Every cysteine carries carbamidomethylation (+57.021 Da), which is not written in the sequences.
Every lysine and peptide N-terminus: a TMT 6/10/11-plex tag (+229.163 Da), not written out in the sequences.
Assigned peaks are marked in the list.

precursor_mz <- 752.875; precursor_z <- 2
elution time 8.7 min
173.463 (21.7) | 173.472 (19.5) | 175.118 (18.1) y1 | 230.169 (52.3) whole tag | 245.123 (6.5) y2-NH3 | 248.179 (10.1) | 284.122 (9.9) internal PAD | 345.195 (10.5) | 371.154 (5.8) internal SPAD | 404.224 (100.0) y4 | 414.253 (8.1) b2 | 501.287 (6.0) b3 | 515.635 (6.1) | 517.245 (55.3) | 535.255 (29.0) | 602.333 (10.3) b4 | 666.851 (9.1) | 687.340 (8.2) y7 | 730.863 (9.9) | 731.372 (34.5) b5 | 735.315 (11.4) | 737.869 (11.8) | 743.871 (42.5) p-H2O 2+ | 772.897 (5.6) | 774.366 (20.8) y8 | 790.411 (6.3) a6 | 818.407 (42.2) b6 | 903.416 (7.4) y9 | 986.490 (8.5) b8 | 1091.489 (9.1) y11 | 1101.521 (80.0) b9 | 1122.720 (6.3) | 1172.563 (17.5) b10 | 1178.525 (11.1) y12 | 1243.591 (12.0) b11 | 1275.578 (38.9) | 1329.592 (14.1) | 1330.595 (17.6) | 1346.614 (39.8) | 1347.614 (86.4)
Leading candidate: PSSTESPADAASR
Confidence: 99%
Could also be: none close
Modifications: only the fixed ones
Chemical formula: C58[13C]4H102N17[15N]O25
Explained intensity: 56%
Organism: Chaetomium thermophilum
Order not fixed by the main ion series: P7-A8

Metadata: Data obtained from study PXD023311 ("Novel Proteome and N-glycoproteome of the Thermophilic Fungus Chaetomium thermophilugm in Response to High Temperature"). Taxonomy: Thermochaetoides thermophila. Recorded for this sample: strain: CGMCC 3.17990; material: mycelium; medium: CCM medium; time: 3 days growth; temperature: 30, 50 and 55 °C mixed in one TMT set; fraction: 1. Proteolytic enzyme: trypsin. How were the spectra acquired? On Q Exactive Plus, using HCD.